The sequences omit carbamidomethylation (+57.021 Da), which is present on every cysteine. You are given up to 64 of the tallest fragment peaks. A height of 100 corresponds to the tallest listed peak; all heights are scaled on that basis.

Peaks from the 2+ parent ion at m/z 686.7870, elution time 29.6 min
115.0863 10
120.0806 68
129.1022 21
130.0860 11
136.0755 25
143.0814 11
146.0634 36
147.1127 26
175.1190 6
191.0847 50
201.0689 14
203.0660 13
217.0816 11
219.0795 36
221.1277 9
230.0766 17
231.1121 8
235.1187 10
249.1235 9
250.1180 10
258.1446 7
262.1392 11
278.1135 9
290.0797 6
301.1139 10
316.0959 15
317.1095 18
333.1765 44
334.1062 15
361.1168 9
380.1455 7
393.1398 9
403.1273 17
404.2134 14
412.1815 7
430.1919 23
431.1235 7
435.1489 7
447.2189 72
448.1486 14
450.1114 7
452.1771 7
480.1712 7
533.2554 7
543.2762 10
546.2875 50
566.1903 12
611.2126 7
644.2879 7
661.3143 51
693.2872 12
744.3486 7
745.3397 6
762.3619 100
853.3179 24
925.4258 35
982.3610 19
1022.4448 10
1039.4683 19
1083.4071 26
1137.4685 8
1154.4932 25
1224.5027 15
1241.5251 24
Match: MSDNYTDVNGEK - 99%
Calculated mass: 1371.5613 Da
Mass error: -1.3 ppm
Explained intensity: 70%
Bonds covered: 10 of 11
Organism: Homo sapiens
Measured neutral mass: 1371.559 Da
Annotation: 762.3619 y7, 447.2189 y4, 661.3143 y6, 546.2875 y5, 191.0847 a2, 333.1765 y3, 219.0795 b2, 925.4258 y8, 147.1127 y1, 136.0755 imm Y, 1154.4932 y10, 1241.5251 y11, 430.1919 y4-NH3, 129.1022 y1-H2O, 1039.4683 y9, 317.1095 internal SDN, 230.0766 internal DN, 316.0959 b3-H2O, 334.1062 b3, 1224.5027 y11-NH3, 201.0689 b2-H2O, 448.1486 b4, 203.0660 internal SD, 130.0860 y1-NH3, 217.0816 internal TD, 301.1139 internal NGE, 250.1180 internal NY-CO, 1022.4448 y9-NH3, 278.1135 internal NY, 393.1398 internal DNY, 1137.4685 y10-NH3, 611.2126 b5, 380.1455 internal YTD, 258.1446 y2-H2O, 744.3486 y7-H2O, 644.2879 y6-NH3, 431.1235 b4-NH3, 480.1712 internal SDNY, 745.3397 y7-NH3

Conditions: The sample comes from Homo sapiens. Sample details: clinical group: histologically normal; time: adult; material: urinary bladder; extract: basic reversed-phase peptide fractionation; method: basic reversed-phase fractionation, LTQ Orbitrap Elite; fraction: 13. Fragmentation was done with HCD.